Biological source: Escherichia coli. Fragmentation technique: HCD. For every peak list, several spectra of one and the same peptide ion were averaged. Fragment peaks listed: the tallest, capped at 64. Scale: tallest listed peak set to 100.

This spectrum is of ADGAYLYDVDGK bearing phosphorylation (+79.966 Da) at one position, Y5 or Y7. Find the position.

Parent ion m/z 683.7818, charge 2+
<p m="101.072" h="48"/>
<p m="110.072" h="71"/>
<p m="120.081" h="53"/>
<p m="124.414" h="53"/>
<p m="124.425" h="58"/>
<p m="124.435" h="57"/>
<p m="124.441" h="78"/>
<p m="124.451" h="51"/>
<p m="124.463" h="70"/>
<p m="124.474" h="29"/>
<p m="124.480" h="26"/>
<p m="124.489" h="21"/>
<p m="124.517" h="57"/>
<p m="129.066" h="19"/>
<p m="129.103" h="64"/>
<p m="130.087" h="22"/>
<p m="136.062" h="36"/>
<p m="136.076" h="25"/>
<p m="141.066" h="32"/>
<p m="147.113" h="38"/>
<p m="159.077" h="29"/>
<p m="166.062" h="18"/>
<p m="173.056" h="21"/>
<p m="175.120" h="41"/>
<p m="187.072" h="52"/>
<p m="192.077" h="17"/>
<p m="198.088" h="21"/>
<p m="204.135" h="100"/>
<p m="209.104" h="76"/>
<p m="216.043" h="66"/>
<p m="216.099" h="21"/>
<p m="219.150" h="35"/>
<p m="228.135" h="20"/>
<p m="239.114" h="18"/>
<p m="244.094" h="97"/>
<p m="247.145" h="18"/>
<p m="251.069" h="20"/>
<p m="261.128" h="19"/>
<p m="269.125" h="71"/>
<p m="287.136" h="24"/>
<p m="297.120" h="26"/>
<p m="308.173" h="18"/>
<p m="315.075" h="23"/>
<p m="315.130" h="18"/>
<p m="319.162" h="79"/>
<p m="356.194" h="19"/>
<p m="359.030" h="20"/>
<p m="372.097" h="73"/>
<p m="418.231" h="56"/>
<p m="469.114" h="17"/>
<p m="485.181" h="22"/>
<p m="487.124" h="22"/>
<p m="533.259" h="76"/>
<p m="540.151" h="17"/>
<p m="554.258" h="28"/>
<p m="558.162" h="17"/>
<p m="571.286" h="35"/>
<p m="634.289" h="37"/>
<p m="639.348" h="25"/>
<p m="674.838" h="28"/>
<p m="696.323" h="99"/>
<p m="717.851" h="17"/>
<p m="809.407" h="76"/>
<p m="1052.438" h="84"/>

Checked against b5 at 558.162, y6 at 696.323 and y7 at 809.407: Y5 fits, no fit for Y7. Site: Y5. Peptide: ADGAY(+79.97)LYDVDGK.

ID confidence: 0.99
Identified fragments: 204.14 y2; 696.32 y6; 244.09 b3; 1052.44 y8; 319.16 y3; 809.41 y7; 533.26 y5; 372.10 internal-GAY(+79.97); 216.04 imm. Y(ph); 129.10 y1-H2O; 418.23 y4; 187.07 b2; 147.11 y1; 159.08 a2; 297.12 b4-H2O; 136.08 imm. Y; 287.14 a4; 487.12 internal-DGAY(+79.97); 130.09 y1-NH3; 485.18 internal-GAY(+79.97)L; 216.10 a3; 315.13 b4; 540.15 b5-H2O; 558.16 b5